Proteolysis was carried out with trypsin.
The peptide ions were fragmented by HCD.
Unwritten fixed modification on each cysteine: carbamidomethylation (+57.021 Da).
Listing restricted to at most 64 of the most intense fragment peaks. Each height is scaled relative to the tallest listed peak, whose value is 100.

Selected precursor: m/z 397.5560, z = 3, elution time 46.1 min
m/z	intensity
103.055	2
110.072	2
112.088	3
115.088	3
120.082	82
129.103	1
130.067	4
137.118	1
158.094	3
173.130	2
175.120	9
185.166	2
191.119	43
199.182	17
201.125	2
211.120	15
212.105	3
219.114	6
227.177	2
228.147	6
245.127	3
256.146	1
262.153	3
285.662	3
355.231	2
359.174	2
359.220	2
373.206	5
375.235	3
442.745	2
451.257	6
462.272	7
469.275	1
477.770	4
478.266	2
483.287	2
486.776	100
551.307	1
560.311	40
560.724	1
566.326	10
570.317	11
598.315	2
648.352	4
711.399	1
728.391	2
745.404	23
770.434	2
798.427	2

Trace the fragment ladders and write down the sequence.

Taking the precursor at m/z 397.5560 with its charge of 3+, we get a neutral mass of 1189.646 Da.

y series | from C-terminus | start H2O + H+ (19.018):
y1 175.120: +156.102 = R
y2 262.153: +87.033 = S
y3 375.235: +113.082 = L/I
y4 462.272: +87.037 = S
y5 648.352: +186.080 = W
y6 745.404: +97.052 = P
Spacing between the final y ion and MH+: 445.25 = a stretch that the mass alone does not identify

So far the sequence reads <gap 445.25>PWSLSR, with masses in place of the unread parts. L = Leu or Ile.

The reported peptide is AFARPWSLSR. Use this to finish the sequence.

AFAR weighs 445.244, for the gap of 445.25.
Its calculated mass is 1189.636 Da, and the precursor gives 1189.646.

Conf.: 99%
Peak identities: 175.120 y(1), 262.153 y(2), 375.235 y(3), 462.272 y(4), 648.352 y(5), 745.404 y(6), 373.206 y(6)^2+, 451.257 y(7)^2+, 486.776 y(8)^2+, 560.311 y(9)^2+, 219.114 b(2), 158.094 y(1)-17, 245.127 y(2)-17, 442.745 y(7)-17^2+, 477.770 y(8)-18^2+, 478.266 y(8)-17^2+, 551.307 y(9)-18^2+, 191.119 a(2), 173.130 int(SL-28), 201.125 int(SL), 228.147 int(AR), 112.088 imm R-17, 120.082 imm F